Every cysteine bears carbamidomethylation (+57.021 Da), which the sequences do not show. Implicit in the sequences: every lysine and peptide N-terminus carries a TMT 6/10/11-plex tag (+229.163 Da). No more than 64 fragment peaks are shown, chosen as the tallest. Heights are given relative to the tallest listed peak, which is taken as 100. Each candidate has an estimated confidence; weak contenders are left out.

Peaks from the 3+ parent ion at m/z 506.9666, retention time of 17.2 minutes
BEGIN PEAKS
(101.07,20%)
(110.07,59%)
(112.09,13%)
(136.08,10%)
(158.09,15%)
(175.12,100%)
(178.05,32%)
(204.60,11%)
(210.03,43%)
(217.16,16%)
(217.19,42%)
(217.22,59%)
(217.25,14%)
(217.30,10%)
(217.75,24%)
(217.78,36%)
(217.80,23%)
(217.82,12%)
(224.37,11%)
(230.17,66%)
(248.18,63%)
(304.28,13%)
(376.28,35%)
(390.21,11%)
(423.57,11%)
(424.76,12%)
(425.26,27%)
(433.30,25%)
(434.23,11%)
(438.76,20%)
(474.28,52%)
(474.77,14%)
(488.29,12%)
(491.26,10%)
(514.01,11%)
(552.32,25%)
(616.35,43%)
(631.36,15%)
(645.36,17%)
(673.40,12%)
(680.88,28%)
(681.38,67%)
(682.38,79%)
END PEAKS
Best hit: CKEVQQIR (98%)
Monoisotopic mass: 1517.8754 Da; Precursor mass error: +1.7 ppm; Intensity explained: 26%; Source protein: Microtubule-associated protein 1 light chain 3 alpha (Map1lc3a, Q6XVN8); Position in protein: 17-24; Taxon: Rattus norvegicus; Measured neutral mass: 1517.878 Da; Order not shown by the fragments: K2-E3
Fragment matches: 175.12 is y1 | 230.17 is whole tag | 616.35 is b6(2+) | 552.32 is b5(2+) | 438.76 is b3(2+) | 101.07 is immonium Q | 158.09 is y1-NH3 | 112.09 is immonium R-NH3 | 488.29 is b4(2+) | 390.21 is b1

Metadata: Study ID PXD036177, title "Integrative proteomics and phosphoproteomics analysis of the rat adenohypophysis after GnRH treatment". Source organism: Rattus norvegicus. The proteins were cleaved with trypsin. Mass spectrometer Q Exactive HF, fragmentation HCD.